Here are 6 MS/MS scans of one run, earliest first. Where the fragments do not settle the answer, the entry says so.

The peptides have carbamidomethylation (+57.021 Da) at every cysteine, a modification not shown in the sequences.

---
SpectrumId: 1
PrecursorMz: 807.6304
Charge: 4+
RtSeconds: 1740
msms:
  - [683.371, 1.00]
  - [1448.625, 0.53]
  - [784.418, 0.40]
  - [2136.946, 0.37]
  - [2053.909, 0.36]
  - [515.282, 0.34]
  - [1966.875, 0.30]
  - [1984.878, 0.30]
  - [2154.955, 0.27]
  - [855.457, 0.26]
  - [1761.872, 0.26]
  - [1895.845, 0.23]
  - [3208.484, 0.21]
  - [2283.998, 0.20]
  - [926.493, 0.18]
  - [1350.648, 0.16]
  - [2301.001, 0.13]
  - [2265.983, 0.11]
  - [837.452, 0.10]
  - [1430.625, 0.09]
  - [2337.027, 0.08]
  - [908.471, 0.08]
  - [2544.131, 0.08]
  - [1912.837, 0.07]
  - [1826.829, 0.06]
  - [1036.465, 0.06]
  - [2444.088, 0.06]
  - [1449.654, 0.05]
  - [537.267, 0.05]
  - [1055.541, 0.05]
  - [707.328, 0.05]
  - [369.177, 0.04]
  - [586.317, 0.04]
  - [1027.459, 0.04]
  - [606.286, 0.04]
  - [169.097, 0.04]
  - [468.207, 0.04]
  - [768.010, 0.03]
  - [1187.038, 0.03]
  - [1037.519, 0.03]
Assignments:
1448.625 b13
1826.829 b17
1984.878 b19 +SA
1036.465 b20++ +S
169.097 y2-H2O
468.207 b5-H3PO4
1350.648 b13-H3PO4
1430.625 b13-H2O
1895.845 b18-H2O
1966.875 b19-H2O
2053.909 b20-H2O
1027.459 b20-H2O++
369.177 int PPSS
537.267 int PPPSSA
Candidate sequences:
1. TPAES[Phospho]PKTESKPDPPPSSASAEAATAADTPAPA | 45%
2. TPAESPKTES[Phospho]KPDPPPSSASAEAATAADTPAPA | 5%
3. something else | 50%
Positional isomers that this scan does not fully resolve.

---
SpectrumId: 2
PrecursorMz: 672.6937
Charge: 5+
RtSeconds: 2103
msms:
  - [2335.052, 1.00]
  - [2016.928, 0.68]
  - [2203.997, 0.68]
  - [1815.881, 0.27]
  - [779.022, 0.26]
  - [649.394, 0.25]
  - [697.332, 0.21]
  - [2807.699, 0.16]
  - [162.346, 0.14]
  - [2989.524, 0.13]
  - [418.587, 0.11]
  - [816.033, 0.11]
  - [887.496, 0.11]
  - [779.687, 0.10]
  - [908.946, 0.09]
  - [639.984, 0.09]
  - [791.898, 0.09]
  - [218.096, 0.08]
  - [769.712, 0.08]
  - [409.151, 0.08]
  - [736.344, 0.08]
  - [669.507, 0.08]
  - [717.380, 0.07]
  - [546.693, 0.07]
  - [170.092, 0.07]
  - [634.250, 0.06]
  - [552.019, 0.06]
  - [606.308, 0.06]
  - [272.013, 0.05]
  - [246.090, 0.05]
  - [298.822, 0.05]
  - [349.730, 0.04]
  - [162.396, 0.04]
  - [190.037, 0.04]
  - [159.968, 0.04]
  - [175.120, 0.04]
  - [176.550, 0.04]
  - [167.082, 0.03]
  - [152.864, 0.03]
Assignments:
175.120 y1 +R
717.380 y6
887.496 y8 +AV
1815.881 y19
2203.997 y23
2335.052 y24 +M
779.022 y24+++
246.090 b2 +NM
409.151 b3 +Y
218.096 a2
Candidate sequences:
1. NMYAGGDSTQMN[Deamidated]GDTPHSGGQGGGGHAVGDELKR | 45%
2. NMYAGGDSTQMNGDTPHSGGQ[Deamidated]GGGGHAVGDELKR | 10%
3. something else | 45%
Positional isomers that this scan does not fully resolve.

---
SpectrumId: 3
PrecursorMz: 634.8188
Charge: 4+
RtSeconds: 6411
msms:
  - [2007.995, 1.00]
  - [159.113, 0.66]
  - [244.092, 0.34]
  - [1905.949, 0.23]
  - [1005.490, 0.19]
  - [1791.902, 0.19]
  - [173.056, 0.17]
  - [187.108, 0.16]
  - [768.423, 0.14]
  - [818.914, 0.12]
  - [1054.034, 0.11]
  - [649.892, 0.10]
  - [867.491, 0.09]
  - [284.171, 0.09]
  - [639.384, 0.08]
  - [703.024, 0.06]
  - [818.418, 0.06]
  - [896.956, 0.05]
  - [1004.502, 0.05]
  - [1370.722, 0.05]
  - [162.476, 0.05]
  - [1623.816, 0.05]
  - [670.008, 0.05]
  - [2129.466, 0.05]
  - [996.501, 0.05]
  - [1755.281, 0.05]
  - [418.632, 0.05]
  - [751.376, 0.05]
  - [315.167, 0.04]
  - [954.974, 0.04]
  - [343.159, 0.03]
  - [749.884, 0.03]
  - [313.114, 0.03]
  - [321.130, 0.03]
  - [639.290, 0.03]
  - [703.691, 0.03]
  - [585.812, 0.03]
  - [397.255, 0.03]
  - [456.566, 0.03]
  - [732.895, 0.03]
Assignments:
284.171 y2 +HK
397.255 y3 +L
639.384 y5 +EL
768.423 y6 +E
867.491 y7 +V
1370.722 y12
749.884 y13++ +Q
818.418 y14++ +H
2007.995 y18
1004.502 y18++
670.008 y18+++
1054.034 y19++ +V
703.024 y19+++
187.108 b2 +SV
159.113 a2
173.056 int DG
244.092 int DGA
343.159 int VDGA
Candidate sequences:
1. SVDGAVTN[Deamidated]GVHQLSSSEVEELLHK | 85%
2. SVDGAVTNGVHQ[Deamidated]LSSSEVEELLHK | 5%
Modified residues: deamidation on N8
Share of listed intensity explained: 68%

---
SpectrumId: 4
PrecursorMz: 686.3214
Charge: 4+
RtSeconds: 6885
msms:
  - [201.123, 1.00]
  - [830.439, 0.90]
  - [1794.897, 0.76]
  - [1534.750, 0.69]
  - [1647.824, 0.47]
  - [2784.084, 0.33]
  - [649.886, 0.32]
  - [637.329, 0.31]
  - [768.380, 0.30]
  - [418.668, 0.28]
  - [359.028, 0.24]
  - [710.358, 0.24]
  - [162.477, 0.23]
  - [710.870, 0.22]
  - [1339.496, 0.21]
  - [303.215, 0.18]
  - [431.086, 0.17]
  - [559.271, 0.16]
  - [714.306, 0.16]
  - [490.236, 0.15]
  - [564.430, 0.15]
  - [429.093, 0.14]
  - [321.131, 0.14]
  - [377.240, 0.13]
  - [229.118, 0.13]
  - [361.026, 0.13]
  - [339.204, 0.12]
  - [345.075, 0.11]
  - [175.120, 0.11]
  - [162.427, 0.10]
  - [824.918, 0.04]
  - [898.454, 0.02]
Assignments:
175.120 y1 +R
303.215 y2 +K
830.439 y7
637.329 y11++
710.870 y12++ +F
768.380 y13++ +D
824.918 y14++ +L
898.454 y15++ +F
229.118 b2 +DI
201.123 a2
Candidate sequences:
1. DIDNNGGNFFLDFEN[Deamidated]AKPTEAEKR | 85%
2. something else | 15%
Modified residues: deamidation on N15
Share of listed intensity explained: 37%
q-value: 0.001

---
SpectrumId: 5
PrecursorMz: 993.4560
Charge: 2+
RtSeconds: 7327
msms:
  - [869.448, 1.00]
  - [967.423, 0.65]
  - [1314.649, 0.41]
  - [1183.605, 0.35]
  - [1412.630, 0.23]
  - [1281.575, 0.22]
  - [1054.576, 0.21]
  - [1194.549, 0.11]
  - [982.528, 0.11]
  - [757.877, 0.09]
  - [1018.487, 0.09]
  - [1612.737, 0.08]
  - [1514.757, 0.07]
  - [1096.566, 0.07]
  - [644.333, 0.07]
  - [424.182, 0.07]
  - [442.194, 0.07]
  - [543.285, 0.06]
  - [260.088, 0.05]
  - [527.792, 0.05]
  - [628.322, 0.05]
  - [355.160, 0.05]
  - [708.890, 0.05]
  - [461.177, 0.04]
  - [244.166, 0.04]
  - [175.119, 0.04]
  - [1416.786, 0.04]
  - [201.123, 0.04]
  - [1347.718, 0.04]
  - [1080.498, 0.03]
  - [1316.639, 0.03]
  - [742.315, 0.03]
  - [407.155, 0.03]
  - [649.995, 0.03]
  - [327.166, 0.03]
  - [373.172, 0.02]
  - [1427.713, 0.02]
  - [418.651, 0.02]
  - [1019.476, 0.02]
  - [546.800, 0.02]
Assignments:
175.119 y1 +R
742.315 y6
967.423 y8 +PQ
1080.498 y9 +L
1194.549 y10 +N
1281.575 y11 +S
1412.630 y12 +M
1612.737 y14 +SI
260.088 b3 +GDS
373.172 b4 +I
1018.487 b10
543.285 y5-H3PO4
644.333 y6-H3PO4
869.448 y8-H3PO4
982.528 y9-H3PO4
1096.566 y10-H3PO4
1183.605 y11-H3PO4
1314.649 y12-H3PO4
1514.757 y14-H3PO4
757.877 y14-H3PO4++
355.160 b4-H2O
442.194 b5-H2O
201.123 int SI
327.166 int PQT
Candidate sequences:
1. GDSISIMSNLPQTGS[Phospho]LER as its M+1 isotope | 95%
2. GDSISIMSNLPQT[Phospho]GSLER as its M+1 isotope | 5%
Positional isomers that this scan does not fully resolve.
Modified residues: phosphorylation on S15
Share of listed intensity explained: 84%
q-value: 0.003

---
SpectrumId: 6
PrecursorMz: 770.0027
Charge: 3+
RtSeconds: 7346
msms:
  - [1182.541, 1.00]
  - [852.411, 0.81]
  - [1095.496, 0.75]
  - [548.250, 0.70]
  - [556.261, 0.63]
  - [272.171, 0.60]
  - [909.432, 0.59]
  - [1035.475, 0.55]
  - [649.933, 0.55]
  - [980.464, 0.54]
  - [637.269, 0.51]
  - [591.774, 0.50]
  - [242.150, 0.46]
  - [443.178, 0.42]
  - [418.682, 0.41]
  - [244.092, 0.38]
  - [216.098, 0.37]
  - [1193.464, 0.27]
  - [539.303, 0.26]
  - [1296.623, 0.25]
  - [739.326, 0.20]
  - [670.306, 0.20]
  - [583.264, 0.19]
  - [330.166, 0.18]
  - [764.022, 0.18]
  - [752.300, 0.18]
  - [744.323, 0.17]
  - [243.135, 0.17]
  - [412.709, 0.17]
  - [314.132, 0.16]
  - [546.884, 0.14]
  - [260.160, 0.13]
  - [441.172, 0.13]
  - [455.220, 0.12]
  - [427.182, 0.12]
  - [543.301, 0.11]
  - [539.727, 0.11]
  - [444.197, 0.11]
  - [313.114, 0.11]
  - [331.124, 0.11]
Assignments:
272.171 y2 +PR
637.269 y5 +PST[Phospho]
752.300 y6 +D
441.172 y7++ +E
244.092 b2 +NE
1035.475 b9
1182.541 b10 +F
591.774 b10++
583.264 b10-NH3++
216.098 a2
314.132 int ESP
443.178 int EESP
Candidate sequences:
1. NEESPHIVEFLMEDPST[Phospho]PR as its M+1 isotope | 70%
2. NEESPHIVEFLMEDPS[Phospho]TPR as its M+1 isotope | 15%
3. something else | 15%
Positional isomers that this scan does not fully resolve.

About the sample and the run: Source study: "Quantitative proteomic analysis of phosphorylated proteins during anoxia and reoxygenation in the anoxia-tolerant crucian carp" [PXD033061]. The specimen is from Carassius carassius. The study asks how protein phosphorylation in the brain and liver of the anoxia-tolerant crucian carp changes during anoxia and reoxygenation. Fish were kept 5 days in normoxia, 5 days in anoxia, or 5 days in anoxia followed by 1 day of reoxygenation, and phosphopeptides were quantified label-free. This deposit holds only brain runs. Sample conditions: material: brain; extract: phosphopeptides (TiO2 enrichment). The proteins underwent trypsin digestion. Data were collected on Q Exactive.